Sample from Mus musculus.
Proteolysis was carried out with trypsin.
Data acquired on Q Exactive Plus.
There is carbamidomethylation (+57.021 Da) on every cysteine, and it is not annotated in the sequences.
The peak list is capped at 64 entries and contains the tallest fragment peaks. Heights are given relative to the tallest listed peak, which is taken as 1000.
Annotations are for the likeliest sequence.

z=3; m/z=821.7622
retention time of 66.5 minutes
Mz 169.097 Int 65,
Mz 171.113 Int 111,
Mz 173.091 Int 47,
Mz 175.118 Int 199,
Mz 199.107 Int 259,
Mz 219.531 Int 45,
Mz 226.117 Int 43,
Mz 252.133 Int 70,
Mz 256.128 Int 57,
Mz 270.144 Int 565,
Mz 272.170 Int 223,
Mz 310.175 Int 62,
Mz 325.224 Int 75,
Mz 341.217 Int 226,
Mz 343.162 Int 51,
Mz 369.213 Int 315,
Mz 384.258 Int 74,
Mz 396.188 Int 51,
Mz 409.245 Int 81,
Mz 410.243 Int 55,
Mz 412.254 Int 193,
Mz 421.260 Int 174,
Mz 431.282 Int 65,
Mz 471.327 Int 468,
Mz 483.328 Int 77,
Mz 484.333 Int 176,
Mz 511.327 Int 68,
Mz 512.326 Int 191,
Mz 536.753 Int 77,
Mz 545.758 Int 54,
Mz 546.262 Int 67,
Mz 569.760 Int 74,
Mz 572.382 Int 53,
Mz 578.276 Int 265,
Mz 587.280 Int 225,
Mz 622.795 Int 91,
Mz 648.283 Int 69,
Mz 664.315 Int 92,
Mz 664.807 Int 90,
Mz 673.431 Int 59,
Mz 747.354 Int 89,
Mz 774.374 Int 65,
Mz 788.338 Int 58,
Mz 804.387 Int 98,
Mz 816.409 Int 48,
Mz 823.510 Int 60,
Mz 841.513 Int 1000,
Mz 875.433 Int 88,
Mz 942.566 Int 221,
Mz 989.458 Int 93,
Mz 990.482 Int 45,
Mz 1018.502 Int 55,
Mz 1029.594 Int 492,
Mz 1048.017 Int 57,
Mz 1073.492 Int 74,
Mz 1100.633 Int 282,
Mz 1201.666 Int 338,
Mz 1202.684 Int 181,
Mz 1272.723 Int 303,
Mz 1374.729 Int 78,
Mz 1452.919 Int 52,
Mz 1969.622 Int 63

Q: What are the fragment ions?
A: 471.33 y4; 572.38 y5 +T; 673.43 y6 +T; 841.51 y8 +PA; 421.26 y8++; 942.57 y9 +T; 1029.59 y10 +S; 1100.63 y11 +A; 1201.67 y12 +T; 1272.72 y13 +A; 1048.02 y21++; 199.11 b2 +TP; 270.14 b3 +A; 369.21 b4 +V; 804.39 b8; 875.43 b9 +A; 989.46 b10 +N; 823.51 y8-H2O; 412.25 y8-H2O++; 252.13 b3-H2O; 1073.49 b11-NH3; 171.11 a2; 341.22 a4; 169.10 internal PA; 173.09 internal TA; 325.22 internal PVK

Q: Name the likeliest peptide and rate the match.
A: TPAVSSFNANTTATASTPATTPVKK (prob. 99%)

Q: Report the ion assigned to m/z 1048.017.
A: m/z 1048.017 is due to y21++, that is, the last 21 residues (SSFNANTTATASTPATTPVKK), charge 2+.

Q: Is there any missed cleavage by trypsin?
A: Yes, 1: after K24.

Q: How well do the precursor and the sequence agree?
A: Referenced to the computed m/z of 821.7624, the error is -0.2 ppm.